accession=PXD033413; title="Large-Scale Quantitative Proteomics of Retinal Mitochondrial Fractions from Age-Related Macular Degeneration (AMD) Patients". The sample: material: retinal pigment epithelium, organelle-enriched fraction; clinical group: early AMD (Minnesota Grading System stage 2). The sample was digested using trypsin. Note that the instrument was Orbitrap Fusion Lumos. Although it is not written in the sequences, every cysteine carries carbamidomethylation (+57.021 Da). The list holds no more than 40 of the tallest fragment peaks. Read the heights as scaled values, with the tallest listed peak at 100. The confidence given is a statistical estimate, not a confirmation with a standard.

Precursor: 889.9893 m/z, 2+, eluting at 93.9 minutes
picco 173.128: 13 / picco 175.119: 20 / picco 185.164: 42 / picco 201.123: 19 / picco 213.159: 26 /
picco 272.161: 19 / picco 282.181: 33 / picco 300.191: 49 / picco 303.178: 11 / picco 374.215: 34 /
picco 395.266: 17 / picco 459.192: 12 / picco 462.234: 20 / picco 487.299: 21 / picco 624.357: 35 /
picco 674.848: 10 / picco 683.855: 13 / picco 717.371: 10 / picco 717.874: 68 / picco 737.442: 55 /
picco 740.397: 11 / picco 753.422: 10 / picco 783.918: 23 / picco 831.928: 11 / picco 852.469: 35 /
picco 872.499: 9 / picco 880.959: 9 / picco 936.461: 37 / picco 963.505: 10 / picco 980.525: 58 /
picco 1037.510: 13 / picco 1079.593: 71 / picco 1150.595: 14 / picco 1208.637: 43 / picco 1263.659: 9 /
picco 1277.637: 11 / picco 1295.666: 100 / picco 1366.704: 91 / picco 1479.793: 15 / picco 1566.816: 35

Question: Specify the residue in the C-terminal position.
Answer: Arginine, written R.

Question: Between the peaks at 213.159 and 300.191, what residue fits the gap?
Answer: Gap of 87.032 observed, consistent with residue mass 87.032 for serine (S).

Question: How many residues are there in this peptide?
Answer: Its length is 16 residues.

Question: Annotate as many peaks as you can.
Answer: 175.119 -> y1, 303.178 -> y2, 374.215 -> y3, 487.299 -> y4, 624.357 -> y5, 737.442 -> y6, 852.469 -> y7, 980.525 -> y8, 1079.593 -> y9, 1208.637 -> y10, 1295.666 -> y11, 1366.704 -> y12, 683.855 -> y12^2, 1479.793 -> y13, 740.397 -> y13^2, 1566.816 -> y14, 783.918 -> y14^2, 213.159 -> b2, 300.191 -> b3, 963.505 -> y8-17, 674.848 -> y12-18^2, 282.181 -> b3-18, 395.266 -> b4-18, 185.164 -> a2, 173.128 -> internal SL-28, 201.123 -> internal SL, 272.161 -> internal SLA

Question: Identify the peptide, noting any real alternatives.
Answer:
- LVSLASEVQDLHLAQR - 0.99

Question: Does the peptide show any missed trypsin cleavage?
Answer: No site was missed.

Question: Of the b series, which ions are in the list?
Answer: b2 and b3.

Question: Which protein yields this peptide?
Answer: Membrane-bound acylglycerophosphatidylinositol O-acyltransferase MBOAT7 (MBOAT7, Q96N66), residues 112 to 127.